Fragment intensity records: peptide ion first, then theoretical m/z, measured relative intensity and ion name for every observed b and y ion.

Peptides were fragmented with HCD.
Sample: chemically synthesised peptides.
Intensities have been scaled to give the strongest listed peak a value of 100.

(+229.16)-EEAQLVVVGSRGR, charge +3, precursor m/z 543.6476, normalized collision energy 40
```
productMz=175.119; rel=17; annotation=y1
productMz=194.624; rel=2; annotation=y3^2
productMz=232.140; rel=5; annotation=y2
productMz=266.651; rel=4; annotation=y5^2
productMz=316.185; rel=7; annotation=y6^2
productMz=359.213; rel=8; annotation=b1
productMz=365.720; rel=10; annotation=y7^2
productMz=388.242; rel=3; annotation=y3
productMz=415.254; rel=8; annotation=y8^2
productMz=471.796; rel=3; annotation=y9^2
productMz=488.255; rel=23; annotation=b2
productMz=532.295; rel=20; annotation=y5
productMz=535.825; rel=1; annotation=y10^2
productMz=559.292; rel=41; annotation=b3
productMz=571.344; rel=14; annotation=y11^2
productMz=631.363; rel=27; annotation=y6
productMz=635.865; rel=8; annotation=y12^2
productMz=687.351; rel=100; annotation=b4
productMz=727.912; rel=5; annotation=b12^2
productMz=730.432; rel=22; annotation=y7
productMz=800.435; rel=53; annotation=b5
productMz=829.500; rel=8; annotation=y8
productMz=899.504; rel=15; annotation=b6
productMz=998.572; rel=3; annotation=b7
```

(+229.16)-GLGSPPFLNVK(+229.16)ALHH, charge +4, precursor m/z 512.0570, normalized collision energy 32
```
productMz=156.077; rel=30; annotation=y1
productMz=287.192; rel=2; annotation=b1
productMz=293.136; rel=8; annotation=y2
productMz=400.276; rel=5; annotation=b2
productMz=406.220; rel=2; annotation=y3
productMz=417.761; rel=5; annotation=y5^2
productMz=457.297; rel=19; annotation=b3
productMz=467.295; rel=4; annotation=y6^2
productMz=468.949; rel=8; annotation=y10^3
productMz=477.257; rel=3; annotation=y4
productMz=501.300; rel=44; annotation=y11^3
productMz=524.317; rel=18; annotation=y7^2
productMz=544.329; rel=100; annotation=b4
productMz=580.859; rel=20; annotation=y8^2
productMz=654.393; rel=19; annotation=y9^2
productMz=702.919; rel=57; annotation=y10^2
productMz=751.446; rel=5; annotation=y11^2
productMz=834.515; rel=1; annotation=y5
productMz=885.503; rel=4; annotation=b7
```

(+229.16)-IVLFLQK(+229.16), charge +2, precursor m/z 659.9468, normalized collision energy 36
```
productMz=343.254; rel=100; annotation=b1
productMz=376.276; rel=44; annotation=y1
productMz=442.323; rel=78; annotation=b2
productMz=504.334; rel=47; annotation=y2
productMz=555.407; rel=62; annotation=b3
productMz=617.418; rel=51; annotation=y3
productMz=702.475; rel=54; annotation=b4
productMz=764.487; rel=60; annotation=y4
productMz=815.559; rel=32; annotation=b5
productMz=877.571; rel=58; annotation=y5
productMz=943.618; rel=18; annotation=b6
productMz=976.639; rel=71; annotation=y6
```

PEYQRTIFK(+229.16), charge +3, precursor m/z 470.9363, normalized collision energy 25
```
productMz=227.103; rel=21; annotation=b2
productMz=262.176; rel=2; annotation=y2^2
productMz=337.666; rel=2; annotation=b5^2
productMz=376.276; rel=15; annotation=y1
productMz=388.190; rel=9; annotation=b6^2
productMz=390.166; rel=1; annotation=b3
productMz=447.292; rel=4; annotation=y5^2
productMz=511.321; rel=13; annotation=y6^2
productMz=523.344; rel=27; annotation=y2
productMz=592.853; rel=100; annotation=y7^2
productMz=636.428; rel=2; annotation=y3
productMz=657.374; rel=88; annotation=y8^2
productMz=737.476; rel=3; annotation=y4
productMz=775.373; rel=3; annotation=b6
productMz=888.457; rel=2; annotation=b7
```

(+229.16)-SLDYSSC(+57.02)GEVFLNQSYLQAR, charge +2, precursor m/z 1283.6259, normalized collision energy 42
```
productMz=175.119; rel=26; annotation=y1
productMz=246.156; rel=7; annotation=y2
productMz=317.202; rel=55; annotation=b1
productMz=374.215; rel=7; annotation=y3
productMz=430.286; rel=19; annotation=b2
productMz=487.299; rel=7; annotation=y4
productMz=545.313; rel=100; annotation=b3
productMz=650.362; rel=7; annotation=y5
productMz=708.377; rel=14; annotation=b4
productMz=737.394; rel=7; annotation=y6
productMz=795.409; rel=13; annotation=b5
productMz=865.453; rel=6; annotation=y7
productMz=882.441; rel=5; annotation=b6
productMz=979.496; rel=4; annotation=y8
productMz=1042.471; rel=3; annotation=b7
productMz=1092.580; rel=2; annotation=y9
productMz=1099.493; rel=5; annotation=b8
productMz=1228.535; rel=12; annotation=b9
productMz=1239.648; rel=3; annotation=y10
productMz=1327.604; rel=3; annotation=b10
productMz=1338.716; rel=2; annotation=y11
productMz=1474.672; rel=2; annotation=b11
```

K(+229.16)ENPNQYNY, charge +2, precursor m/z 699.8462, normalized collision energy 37
```
productMz=182.081; rel=5; annotation=y1
productMz=296.124; rel=7; annotation=y2
productMz=349.705; rel=4; annotation=b4^2
productMz=406.727; rel=4; annotation=b5^2
productMz=459.187; rel=3; annotation=y3
productMz=470.756; rel=16; annotation=b6^2
productMz=487.308; rel=34; annotation=b2
productMz=601.351; rel=100; annotation=b3
productMz=698.403; rel=4; annotation=b4
productMz=812.446; rel=26; annotation=b5
productMz=940.505; rel=25; annotation=b6
productMz=1103.568; rel=4; annotation=b7
```

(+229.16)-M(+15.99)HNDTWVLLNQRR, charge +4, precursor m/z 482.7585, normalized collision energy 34
```
productMz=175.119; rel=38; annotation=y1
productMz=257.636; rel=12; annotation=b2^2
productMz=287.164; rel=2; annotation=y4^2
productMz=314.657; rel=18; annotation=b3^2
productMz=331.220; rel=2; annotation=y2
productMz=343.706; rel=10; annotation=y5^2
productMz=362.217; rel=2; annotation=y8^3
productMz=372.171; rel=34; annotation=b4^2
productMz=377.206; rel=11; annotation=b1
productMz=400.248; rel=44; annotation=y6^2
productMz=422.695; rel=11; annotation=b5^2
productMz=449.783; rel=100; annotation=y7^2
productMz=514.265; rel=13; annotation=b2
productMz=515.734; rel=5; annotation=b6^2
productMz=517.943; rel=2; annotation=y12^3
productMz=542.822; rel=87; annotation=y8^2
productMz=565.269; rel=2; annotation=b7^2
productMz=573.322; rel=3; annotation=y4
productMz=593.346; rel=61; annotation=y9^2
productMz=650.860; rel=38; annotation=y10^2
productMz=686.406; rel=3; annotation=y5
productMz=707.881; rel=20; annotation=y11^2
productMz=799.490; rel=3; annotation=y6
```